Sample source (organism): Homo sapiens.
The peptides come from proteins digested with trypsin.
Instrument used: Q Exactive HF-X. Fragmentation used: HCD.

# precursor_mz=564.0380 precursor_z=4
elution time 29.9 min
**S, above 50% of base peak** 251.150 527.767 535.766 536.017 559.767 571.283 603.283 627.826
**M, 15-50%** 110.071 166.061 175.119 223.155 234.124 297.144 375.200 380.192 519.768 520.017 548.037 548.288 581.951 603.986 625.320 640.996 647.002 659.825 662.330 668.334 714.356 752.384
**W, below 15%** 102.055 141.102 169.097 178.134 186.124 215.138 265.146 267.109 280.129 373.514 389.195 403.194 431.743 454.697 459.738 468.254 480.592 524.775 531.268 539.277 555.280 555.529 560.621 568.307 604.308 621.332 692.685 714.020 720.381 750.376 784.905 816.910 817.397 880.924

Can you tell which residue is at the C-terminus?
R = arginine.

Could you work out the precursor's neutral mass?
It comes to 2252.123 Da, via (m/z − 1.00728) × 4.

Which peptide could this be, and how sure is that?
LHELQEK(cam)LSPLGEEM(ox)RDR 0.90

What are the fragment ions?
y1 at 175.119 | y4++ at 297.144 | y7++ at 454.697 | y9++ at 559.767 | y9+++ at 373.514 | y10++ at 603.283 | y11++ at 659.825 | y12++ at 752.384 | y13++ at 816.910 | y15+++ at 625.320 | y16+++ at 668.334 | y17+++ at 714.020 | y17++++ at 535.766 | b2 at 251.150 | b3 at 380.192 | b5 at 621.332 | b6 at 750.376 | b7++ at 468.254 | b9++ at 568.307 | y4-CH4SO++ at 265.146 | y9-CH4SO++ at 527.767 | y10-CH4SO++ at 571.283 | y11-CH4SO++ at 627.826 | y12-CH4SO++ at 720.381 | y13-CH4SO++ at 784.905 | b5-NH3 at 604.308 | b7-NH3++ at 459.738 | a2 at 223.155 | precursor-CH4SO++++ at 548.037 | immonium E at 102.055 | immonium H at 110.071 | y17++++ M+1 at 536.017 | precursor-CH4SO++++ M+1 at 548.288 | y17+++ M+1 at 714.356